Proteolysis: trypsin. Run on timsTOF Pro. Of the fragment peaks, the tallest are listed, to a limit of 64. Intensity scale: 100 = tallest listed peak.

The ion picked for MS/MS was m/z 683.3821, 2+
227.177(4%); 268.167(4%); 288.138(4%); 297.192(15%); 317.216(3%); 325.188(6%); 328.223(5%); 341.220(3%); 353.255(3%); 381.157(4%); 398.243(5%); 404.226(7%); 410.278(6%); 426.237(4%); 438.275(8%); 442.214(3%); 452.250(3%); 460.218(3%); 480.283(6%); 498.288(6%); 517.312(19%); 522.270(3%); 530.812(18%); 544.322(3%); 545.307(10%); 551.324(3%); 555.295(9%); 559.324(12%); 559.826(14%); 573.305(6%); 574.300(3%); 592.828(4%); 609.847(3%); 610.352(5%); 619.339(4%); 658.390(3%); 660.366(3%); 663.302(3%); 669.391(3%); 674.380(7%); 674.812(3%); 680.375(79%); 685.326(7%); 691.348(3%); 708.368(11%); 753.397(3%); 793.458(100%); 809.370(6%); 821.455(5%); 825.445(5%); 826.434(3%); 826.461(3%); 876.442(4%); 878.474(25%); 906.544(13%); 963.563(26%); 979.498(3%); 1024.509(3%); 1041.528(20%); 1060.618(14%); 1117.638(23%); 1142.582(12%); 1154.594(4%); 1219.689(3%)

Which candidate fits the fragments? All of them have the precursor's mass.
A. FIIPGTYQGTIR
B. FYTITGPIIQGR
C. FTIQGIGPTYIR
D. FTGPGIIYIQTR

(D)

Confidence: 99%
Ions assigned: y3 = 404.226; y4 = 517.312; y5 = 680.375; y6 = 793.458; y7 = 906.544; y8 = 963.563; y9 = 1060.618; y9^2 = 530.812; y10 = 1117.638; y10^2 = 559.324; y11^2 = 609.847; b5 = 460.218; b6 = 573.305; b3-H2O = 288.138; b5-H2O = 442.214; b6-H2O = 555.295; a6 = 545.307; precursor-H2O^2 = 674.380; II internal = 227.177; PGI internal = 268.167; GPGI internal = 325.188; y10^2 iso1 = 559.826